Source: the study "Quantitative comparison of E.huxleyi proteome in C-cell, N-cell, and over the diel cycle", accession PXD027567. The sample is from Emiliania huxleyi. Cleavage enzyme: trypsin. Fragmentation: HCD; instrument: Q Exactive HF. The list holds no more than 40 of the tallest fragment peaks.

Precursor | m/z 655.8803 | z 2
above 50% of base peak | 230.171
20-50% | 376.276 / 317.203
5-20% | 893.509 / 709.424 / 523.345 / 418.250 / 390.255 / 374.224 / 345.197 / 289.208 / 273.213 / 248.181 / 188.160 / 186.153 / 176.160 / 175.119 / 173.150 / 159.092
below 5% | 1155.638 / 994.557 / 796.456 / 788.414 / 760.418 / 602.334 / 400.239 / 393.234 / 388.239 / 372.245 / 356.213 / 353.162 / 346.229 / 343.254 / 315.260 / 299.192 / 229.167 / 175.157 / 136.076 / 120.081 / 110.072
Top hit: [TMT6plex]-STPSWFK[TMT6plex] - almost certain, 99%
Molecular formula: C57[13C]8H97N11[15N]2O15
Calculated monoisotopic mass: 1309.7436 Da
Mass error: +1.9 ppm
Explained intensity: 71%
Bonds covered: 6 of 6
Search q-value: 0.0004
Measured neutral mass: 1309.746 Da
Residues the ladder does not order: none
Assignments:
  120.081 imm F
  159.092 imm W
  230.171 cleaved tag
  289.208 a1
  317.203 b1
  376.276 y1
  390.255 a2
  400.239 b2-H2O
  418.250 b2
  523.345 y2
  602.334 b4
  709.424 y3
  760.418 a5
  788.414 b5
  796.456 y4
  893.509 y5
  994.557 y6